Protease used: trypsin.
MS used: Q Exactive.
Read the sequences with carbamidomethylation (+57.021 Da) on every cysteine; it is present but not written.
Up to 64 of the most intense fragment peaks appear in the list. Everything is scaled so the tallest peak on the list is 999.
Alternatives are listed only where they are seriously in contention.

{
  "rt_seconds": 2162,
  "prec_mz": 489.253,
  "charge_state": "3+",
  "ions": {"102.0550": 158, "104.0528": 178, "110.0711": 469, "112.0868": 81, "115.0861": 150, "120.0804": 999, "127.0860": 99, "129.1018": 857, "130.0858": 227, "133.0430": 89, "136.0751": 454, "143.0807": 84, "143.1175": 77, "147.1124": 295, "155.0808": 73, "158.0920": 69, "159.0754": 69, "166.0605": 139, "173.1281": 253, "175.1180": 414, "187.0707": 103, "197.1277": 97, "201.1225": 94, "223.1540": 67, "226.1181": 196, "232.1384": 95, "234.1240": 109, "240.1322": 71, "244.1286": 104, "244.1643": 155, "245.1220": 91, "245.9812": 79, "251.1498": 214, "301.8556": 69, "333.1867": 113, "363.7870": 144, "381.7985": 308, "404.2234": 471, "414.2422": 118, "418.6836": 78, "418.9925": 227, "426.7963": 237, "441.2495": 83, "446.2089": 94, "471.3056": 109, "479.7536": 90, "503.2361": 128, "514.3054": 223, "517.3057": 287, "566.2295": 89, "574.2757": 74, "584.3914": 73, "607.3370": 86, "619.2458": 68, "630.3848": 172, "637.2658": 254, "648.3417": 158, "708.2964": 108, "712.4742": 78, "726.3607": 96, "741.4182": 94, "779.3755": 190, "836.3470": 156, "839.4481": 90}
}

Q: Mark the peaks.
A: {"175.12": "y1", "333.19": "y3", "404.22": "y4", "517.31": "y5", "630.38": "y6", "187.07": "b2", "566.23": "b7", "637.27": "b8", "708.30": "b9", "418.68": "b10(2+)", "158.09": "y1-NH3", "245.12": "y2-NH3", "741.42": "y7-NH3", "102.06": "a1", "159.08": "a2", "110.07": "H immonium", "112.09": "R-NH3 immonium"}

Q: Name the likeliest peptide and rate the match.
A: EGHGGGAAAQLLAASR
Estimated confidence: firm

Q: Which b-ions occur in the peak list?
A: b2, b7, b8, b9 and b10.

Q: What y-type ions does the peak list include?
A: y1, y3, y4, y5 and y6.

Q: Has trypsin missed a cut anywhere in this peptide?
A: Zero missed sites.